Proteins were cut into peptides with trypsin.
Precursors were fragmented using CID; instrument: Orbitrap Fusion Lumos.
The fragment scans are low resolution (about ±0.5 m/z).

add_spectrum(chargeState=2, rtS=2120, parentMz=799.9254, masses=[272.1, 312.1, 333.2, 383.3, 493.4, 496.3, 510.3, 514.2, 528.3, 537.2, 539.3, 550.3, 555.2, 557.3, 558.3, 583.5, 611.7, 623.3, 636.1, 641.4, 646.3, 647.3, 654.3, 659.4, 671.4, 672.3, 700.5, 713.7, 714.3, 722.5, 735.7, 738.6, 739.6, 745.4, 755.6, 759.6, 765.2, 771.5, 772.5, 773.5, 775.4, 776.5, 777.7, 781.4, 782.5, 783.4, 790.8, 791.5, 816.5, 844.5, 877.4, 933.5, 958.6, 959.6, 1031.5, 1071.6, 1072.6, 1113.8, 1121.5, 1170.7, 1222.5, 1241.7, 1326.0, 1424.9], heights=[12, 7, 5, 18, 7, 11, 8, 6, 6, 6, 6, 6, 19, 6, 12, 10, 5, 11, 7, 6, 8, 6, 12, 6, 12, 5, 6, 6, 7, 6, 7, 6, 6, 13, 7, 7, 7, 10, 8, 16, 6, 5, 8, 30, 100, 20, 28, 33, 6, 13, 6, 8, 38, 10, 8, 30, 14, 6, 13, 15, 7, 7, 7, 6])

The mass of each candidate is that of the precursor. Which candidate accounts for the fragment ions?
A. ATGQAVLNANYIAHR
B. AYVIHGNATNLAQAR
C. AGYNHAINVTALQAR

(A)
Matches among the b and y ions: 15 for A, 8 for B and 6 for C.

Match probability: 99%
Assigned peaks: y8 958.6 | y9 1071.6 | prec-H2O^2 790.8 | y3 383.3 | y6 773.5 | y10 1170.7 | y9 13C 1072.6 | y7 844.5 | y4 496.3 | y8 13C 959.6 | b6-H2O 510.3 | y2 312.1 | y11 1241.7 | y5 659.4 | b6 528.3 | b14 1424.9